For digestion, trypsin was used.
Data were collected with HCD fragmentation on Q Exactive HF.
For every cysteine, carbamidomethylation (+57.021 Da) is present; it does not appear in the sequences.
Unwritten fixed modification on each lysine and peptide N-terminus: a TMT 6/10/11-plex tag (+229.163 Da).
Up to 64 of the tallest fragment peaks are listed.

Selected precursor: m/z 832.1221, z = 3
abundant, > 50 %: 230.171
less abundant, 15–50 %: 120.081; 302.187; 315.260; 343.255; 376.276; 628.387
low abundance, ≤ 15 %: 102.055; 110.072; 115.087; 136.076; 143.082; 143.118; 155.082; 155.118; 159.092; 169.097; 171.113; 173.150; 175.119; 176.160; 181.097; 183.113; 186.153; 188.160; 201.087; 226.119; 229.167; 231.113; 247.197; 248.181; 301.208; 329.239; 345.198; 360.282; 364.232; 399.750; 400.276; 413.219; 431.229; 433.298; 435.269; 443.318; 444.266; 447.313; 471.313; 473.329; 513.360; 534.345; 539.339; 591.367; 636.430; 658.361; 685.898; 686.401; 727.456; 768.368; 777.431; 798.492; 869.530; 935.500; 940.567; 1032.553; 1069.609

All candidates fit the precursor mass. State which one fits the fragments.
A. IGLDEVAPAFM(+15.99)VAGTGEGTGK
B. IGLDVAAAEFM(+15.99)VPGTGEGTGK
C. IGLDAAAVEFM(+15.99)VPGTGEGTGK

Choose B, IGLDVAAAEFM(+15.99)VPGTGEGTGK. Ion types: b and y; matched: 10 for A, 16 for B and 13 for C.

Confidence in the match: strong, 90%
Assignments: 102.055 -> imm. E, 120.081 -> imm. F, 230.171 -> tag ion, 315.260 -> a1, 343.255 -> b1, 376.276 -> y1, 400.276 -> b2, 431.229 -> y7-NH3++, 433.298 -> y2, 513.360 -> b3, 534.345 -> y3, 591.367 -> y4, 628.387 -> b4, 727.456 -> b5, 777.431 -> y6, 798.492 -> b6, 869.530 -> b7, 935.500 -> y8, 940.567 -> b8, 1032.553 -> y9, 1069.609 -> b9